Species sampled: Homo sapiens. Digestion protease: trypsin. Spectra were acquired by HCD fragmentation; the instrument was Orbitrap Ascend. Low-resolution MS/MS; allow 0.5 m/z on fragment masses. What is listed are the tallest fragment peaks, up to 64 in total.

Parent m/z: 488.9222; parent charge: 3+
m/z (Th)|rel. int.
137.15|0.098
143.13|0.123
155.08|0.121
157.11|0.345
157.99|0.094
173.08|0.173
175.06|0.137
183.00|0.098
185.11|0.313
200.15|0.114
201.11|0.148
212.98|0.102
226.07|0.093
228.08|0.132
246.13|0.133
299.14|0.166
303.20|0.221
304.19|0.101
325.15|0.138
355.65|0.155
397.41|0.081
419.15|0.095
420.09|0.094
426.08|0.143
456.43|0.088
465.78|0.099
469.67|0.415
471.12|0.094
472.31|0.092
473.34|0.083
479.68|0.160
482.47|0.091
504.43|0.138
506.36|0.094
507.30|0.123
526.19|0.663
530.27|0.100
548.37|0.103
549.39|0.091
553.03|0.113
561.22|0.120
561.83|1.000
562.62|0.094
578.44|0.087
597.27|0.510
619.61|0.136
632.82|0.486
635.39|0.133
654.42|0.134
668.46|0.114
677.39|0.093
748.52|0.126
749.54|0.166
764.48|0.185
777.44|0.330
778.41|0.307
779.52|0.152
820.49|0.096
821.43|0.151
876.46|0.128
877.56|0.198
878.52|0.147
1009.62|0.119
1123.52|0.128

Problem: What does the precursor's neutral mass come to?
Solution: Neutral mass = 3 × (m/z − 1.00728) = 1463.745 Da.

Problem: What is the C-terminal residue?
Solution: Arginine, R.

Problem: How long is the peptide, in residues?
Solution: It has 13 residues.

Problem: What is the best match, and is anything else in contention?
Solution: {"EAAAALVEEETR(+10)R(+10)": "99%"}

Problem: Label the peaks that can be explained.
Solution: [(561.83, "y9^2"), (526.19, "y8^2"), (597.27, "y10^2"), (632.82, "y11^2"), (469.67, "y7^2"), (185.11, "y1"), (173.08, "a2"), (201.11, "b2"), (325.15, "b4-H2O"), (507.30, "b10^2"), (668.46, "y12^2"), (183.00, "b2-H2O")]

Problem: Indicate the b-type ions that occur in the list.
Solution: b2 and b10.

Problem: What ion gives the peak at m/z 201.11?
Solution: m/z 201.11 corresponds to b2, i.e. the first 2 residues (EA), charge 1+.